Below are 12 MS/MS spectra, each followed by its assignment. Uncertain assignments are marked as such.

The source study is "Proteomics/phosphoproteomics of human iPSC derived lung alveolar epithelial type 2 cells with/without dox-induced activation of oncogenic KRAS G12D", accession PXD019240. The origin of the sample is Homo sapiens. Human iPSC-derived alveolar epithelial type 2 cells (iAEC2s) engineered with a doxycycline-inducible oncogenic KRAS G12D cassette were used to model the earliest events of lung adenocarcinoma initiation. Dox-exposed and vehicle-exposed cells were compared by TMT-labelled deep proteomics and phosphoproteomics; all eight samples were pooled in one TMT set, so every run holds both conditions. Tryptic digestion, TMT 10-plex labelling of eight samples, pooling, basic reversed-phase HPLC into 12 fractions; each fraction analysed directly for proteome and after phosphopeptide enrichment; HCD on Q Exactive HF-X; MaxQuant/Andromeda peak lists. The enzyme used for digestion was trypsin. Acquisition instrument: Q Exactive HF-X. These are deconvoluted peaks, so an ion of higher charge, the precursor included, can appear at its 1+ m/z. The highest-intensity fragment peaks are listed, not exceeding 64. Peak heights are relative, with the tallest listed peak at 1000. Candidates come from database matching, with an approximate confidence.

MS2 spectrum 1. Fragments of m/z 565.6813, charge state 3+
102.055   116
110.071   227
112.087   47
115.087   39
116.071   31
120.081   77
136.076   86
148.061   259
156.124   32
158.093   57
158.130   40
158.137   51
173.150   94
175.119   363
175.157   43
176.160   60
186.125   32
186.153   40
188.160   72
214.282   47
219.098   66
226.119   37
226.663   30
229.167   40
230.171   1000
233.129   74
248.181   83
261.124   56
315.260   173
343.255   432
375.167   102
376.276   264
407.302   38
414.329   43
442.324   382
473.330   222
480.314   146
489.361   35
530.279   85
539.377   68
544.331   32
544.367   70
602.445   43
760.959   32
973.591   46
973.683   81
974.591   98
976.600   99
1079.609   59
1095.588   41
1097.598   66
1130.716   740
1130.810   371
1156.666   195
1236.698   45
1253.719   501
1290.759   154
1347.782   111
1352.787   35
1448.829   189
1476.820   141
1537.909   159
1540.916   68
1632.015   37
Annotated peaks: 175.12 (y1 +R); 1156.67 (y8); 1253.72 (y9 +P); 1352.79 (y10 +V); 343.26 (b1 +(tmt)-L); 442.32 (b2 +V); 539.38 (b3 +P); 760.96 (b10++); 158.09 (y1-NH3); 1236.70 (y9-NH3); 315.26 (a1); 414.33 (a2); 544.33 (internal-K(tmt)AD); 112.09 (Imm-R-NH3); 230.17 (intact tag)
Best hit: (tmt)-LVPPQVNK(tmt)ADR
Match confidence: 0.50
Lower-ranked matches: none of these (confidence 0.50)

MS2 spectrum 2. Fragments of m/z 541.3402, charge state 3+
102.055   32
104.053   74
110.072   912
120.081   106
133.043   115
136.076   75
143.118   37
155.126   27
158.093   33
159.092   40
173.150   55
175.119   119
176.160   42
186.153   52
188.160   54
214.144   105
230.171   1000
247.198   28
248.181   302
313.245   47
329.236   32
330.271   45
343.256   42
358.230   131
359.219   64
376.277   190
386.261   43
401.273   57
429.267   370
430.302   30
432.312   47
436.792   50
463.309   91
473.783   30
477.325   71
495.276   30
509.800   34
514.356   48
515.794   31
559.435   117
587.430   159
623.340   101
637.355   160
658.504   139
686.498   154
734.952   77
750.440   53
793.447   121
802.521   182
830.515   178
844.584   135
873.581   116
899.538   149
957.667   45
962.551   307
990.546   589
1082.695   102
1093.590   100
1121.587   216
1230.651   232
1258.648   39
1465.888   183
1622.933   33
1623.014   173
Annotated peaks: 376.28 (y1 +K(tmt)); 477.33 (y2 +T); 637.36 (y3 +C(cam)); 750.44 (y4 +I); 587.43 (b1 +(tmt)-K(tmt)); 686.50 (b2 +V); 436.79 (b3++ +W); 559.44 (a1); 658.50 (a2); 844.58 (a3); 133.04 (Imm-C(cam)); 159.09 (Imm-W); 230.17 (intact tag)
Best hit: (tmt)-K(tmt)VWIC(cam)TK(tmt)
Match confidence: 0.90
Lower-ranked matches: -

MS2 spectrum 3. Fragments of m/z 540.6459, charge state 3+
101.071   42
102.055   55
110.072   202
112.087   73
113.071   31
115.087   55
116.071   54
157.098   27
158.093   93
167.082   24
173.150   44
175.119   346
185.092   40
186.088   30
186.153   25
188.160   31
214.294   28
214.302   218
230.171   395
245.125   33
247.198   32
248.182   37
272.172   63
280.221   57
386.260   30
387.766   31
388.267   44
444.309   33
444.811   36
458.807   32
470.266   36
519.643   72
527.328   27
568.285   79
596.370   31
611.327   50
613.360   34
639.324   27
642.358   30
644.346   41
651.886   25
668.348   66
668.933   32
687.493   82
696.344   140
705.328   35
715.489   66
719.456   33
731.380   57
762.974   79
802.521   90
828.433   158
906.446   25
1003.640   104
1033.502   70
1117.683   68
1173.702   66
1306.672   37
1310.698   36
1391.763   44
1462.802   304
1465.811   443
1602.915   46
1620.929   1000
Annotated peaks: 175.12 (y1 +R); 705.33 (y7); 1033.50 (y11); 715.49 (b3 +(tmt)-K(tmt)GA); 802.52 (b4 +S); 1173.70 (b8); 158.09 (y1-NH3); 245.13 (y2-NH3); 687.49 (a3); 101.07 (Imm-Q); 112.09 (Imm-R-NH3); 230.17 (intact tag)
Best hit: (tmt)-K(tmt)GASLSNGQGSR
Match confidence: 0.85
Lower-ranked matches: none of these (confidence 0.15)

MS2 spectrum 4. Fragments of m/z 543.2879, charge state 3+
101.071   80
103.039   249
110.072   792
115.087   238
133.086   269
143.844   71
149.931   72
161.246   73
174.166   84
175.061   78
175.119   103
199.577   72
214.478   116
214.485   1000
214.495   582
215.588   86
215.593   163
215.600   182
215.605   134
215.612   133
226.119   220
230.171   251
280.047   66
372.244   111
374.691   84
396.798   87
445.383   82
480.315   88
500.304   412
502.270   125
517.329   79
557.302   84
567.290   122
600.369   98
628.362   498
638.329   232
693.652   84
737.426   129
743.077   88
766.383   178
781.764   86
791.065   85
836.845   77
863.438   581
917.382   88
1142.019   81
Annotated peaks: no ion series assigned
Best hit: no confident match

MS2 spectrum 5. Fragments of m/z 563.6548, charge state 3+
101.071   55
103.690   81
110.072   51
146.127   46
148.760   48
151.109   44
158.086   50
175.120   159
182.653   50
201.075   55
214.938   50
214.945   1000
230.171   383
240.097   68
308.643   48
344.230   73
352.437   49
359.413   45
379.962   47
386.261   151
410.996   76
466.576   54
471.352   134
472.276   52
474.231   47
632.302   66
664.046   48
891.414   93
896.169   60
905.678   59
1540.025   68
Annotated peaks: no ion series assigned
Best hit: unidentified

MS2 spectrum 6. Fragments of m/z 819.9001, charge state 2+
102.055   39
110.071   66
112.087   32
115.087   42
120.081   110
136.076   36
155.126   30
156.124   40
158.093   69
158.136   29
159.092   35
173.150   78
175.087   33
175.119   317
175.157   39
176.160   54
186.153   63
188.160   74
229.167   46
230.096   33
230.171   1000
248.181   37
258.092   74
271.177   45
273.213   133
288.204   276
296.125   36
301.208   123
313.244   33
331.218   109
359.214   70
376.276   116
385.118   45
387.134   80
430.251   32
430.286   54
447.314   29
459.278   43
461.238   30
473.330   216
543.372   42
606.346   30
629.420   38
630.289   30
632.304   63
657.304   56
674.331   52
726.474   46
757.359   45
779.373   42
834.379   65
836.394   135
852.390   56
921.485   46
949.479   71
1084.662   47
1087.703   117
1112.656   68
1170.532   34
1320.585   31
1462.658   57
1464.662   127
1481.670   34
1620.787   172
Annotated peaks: no ion series assigned
Best hit: unidentified

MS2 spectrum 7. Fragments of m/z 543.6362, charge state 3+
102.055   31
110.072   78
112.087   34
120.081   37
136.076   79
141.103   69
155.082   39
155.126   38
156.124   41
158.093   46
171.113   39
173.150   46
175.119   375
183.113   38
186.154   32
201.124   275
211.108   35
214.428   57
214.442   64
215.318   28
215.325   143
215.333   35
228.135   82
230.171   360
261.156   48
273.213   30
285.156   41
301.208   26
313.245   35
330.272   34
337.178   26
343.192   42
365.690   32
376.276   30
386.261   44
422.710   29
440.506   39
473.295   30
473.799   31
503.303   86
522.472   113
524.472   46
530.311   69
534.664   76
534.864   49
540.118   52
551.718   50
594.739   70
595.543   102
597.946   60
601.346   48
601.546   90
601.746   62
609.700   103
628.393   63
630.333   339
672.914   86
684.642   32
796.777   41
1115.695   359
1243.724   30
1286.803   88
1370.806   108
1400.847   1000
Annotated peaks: no ion series assigned
Best hit: no confident match

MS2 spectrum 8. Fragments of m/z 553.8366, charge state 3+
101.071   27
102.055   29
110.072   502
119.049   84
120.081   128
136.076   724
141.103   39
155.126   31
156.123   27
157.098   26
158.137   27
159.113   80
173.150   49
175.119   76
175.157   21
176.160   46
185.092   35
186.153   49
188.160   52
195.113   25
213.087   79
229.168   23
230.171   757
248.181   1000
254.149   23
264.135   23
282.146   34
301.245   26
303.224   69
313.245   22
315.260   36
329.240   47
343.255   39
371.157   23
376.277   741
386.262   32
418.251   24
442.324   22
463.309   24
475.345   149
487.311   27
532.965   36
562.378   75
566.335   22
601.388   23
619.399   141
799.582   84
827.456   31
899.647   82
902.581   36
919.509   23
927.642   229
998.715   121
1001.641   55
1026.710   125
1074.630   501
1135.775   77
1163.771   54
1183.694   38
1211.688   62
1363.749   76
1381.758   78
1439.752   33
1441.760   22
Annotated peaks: no ion series assigned
Best hit: no confident match

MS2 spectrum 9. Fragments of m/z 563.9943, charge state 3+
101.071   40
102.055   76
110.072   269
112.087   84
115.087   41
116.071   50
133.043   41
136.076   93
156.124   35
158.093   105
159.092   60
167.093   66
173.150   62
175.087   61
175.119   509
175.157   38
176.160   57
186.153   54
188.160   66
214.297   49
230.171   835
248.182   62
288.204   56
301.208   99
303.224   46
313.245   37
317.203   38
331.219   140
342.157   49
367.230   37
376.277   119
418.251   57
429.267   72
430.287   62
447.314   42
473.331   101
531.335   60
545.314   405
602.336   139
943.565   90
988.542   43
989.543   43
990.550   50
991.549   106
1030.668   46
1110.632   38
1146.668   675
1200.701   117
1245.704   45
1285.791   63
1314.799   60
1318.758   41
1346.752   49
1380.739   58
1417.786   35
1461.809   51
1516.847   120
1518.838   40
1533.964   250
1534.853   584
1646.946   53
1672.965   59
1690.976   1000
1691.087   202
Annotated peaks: no ion series assigned
Best hit: no reliable match

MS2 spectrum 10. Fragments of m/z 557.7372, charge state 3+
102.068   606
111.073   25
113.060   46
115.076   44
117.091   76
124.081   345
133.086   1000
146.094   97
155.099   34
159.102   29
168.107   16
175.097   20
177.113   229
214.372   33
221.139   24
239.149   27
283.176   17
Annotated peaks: no ion series assigned
Best hit: no reliable match

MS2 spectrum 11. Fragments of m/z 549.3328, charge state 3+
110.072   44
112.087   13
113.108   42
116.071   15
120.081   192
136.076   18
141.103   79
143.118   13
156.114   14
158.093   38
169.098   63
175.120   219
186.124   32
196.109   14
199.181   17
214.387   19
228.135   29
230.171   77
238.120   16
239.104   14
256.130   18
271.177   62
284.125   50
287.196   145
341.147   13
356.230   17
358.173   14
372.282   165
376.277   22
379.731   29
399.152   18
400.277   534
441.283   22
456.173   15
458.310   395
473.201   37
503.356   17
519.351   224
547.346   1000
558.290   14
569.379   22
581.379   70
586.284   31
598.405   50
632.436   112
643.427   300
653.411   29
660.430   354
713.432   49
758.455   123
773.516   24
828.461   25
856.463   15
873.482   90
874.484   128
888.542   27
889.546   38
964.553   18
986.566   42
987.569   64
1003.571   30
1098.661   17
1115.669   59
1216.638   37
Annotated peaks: no ion series assigned
Best hit: no peptide assigned

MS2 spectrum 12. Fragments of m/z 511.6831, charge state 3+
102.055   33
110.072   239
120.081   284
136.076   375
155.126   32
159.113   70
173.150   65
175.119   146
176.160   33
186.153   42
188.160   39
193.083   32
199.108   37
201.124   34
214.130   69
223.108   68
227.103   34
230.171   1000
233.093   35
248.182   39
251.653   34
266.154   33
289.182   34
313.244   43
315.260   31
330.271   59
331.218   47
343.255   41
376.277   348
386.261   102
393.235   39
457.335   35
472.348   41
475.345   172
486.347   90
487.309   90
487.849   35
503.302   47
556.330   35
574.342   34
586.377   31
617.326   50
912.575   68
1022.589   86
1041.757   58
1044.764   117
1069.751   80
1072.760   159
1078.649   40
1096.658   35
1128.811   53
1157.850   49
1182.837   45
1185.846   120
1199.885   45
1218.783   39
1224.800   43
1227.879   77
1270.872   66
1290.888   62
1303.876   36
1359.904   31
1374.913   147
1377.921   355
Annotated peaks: 193.08 (y2 +SS); 343.26 (b1 +(tmt)-L); 1128.81 (b4 +K(tmt)K(tmt)A); 1227.88 (b5 +V); 315.26 (a1); 1199.89 (a5); 230.17 (intact tag)
Best hit: (tmt)-LK(tmt)K(tmt)AVLSS
Match confidence: 0.60
Lower-ranked matches: none of these (confidence 0.40)